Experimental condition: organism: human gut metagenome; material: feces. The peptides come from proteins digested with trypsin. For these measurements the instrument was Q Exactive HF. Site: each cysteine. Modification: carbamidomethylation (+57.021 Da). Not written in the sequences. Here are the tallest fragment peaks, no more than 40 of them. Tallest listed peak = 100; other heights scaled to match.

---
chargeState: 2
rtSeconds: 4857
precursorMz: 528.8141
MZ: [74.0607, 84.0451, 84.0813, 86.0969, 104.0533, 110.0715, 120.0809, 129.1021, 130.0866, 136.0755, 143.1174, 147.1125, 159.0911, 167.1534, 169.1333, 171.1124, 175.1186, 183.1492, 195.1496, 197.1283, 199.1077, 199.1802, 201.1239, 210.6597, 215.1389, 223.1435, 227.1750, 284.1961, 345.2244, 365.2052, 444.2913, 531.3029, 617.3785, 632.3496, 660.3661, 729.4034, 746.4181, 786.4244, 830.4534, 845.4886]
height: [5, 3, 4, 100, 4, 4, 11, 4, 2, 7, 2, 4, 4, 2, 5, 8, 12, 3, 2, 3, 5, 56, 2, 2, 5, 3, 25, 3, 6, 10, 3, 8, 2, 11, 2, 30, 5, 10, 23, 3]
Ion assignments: y1 +R = 175.1186, y3 +GI = 345.2244, y4 +W = 531.3029, y5 +T = 632.3496, y6 +P = 729.4034, y6^2 = 365.2052, y7 +T = 830.4534, b2 +LI = 227.1750, a2 = 199.1802, int GI-CO = 143.1174, int GI = 171.1124, int IT-H2O = 197.1283, int TP = 199.1077, int IT = 215.1389, imm(T) = 74.0607, imm(L/I) = 86.0969, imm(W) = 159.0911
Plausible peptides:
  LITPTWGIR - almost certain
PTMs: none
Error: +0.8 ppm
Share of listed intensity explained: 78%
Bonds covered: 6 of 8
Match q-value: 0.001
Residues whose order the peaks leave open: G7-I8